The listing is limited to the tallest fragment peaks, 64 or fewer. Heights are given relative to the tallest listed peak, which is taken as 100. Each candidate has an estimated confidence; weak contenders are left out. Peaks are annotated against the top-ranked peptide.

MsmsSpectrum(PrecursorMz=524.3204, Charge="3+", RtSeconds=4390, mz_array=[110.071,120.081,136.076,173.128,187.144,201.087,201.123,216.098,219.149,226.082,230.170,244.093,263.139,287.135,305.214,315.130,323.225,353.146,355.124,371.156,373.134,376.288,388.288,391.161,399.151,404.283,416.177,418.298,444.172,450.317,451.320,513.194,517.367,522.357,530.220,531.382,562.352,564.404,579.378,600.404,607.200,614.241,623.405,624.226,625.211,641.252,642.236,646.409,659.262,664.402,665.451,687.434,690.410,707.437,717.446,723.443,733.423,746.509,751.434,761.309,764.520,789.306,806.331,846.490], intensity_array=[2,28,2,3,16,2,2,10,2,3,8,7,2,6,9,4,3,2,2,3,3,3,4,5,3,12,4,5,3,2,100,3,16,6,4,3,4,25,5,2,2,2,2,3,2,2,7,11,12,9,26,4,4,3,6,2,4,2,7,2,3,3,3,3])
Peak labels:
451.320  y(1)
579.378  y(2)
707.437  y(3)
404.283  b(1)
517.367  b(2)
664.402  b(3)
751.434  b(4)
562.352  y(2)-NH3
690.410  y(3)-NH3
600.404  b(3)-CH4SO
687.434  b(4)-CH4SO
733.423  b(4)-H2O
376.288  a(1)
723.443  a(4)
305.214  tag ion
Peptide matches:
- [+304.2071]-VIM[+15.9949]SLQQK[+304.2071] 99%
PTMs: a TMTpro tag on the N-terminus, oxidation on M3 and a TMTpro tag on K8; Theoretical neutral mass: 1569.9409 Da; Error: -1.0 ppm; Matched intensity: 41%; Cleavages seen: 7 of 7; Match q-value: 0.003; Species: Mus musculus; Order taken from the database: none
Apparently also in the isolation window: [+304.2071]-LIDAETTAK[+304.2071] [z=3] - y(2) 522.357, b(2) 531.382, y(3) 623.405, b(3) 646.409, b(4) 717.446, b(5) 846.490

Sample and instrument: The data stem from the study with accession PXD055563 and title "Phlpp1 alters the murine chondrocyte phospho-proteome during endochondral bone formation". Derived from Mus musculus. Experimental condition: material: chondrocytes; extract: total protein (unenriched); fraction: 05. For digestion, trypsin was used. Note that the instrument was Orbitrap Fusion Lumos.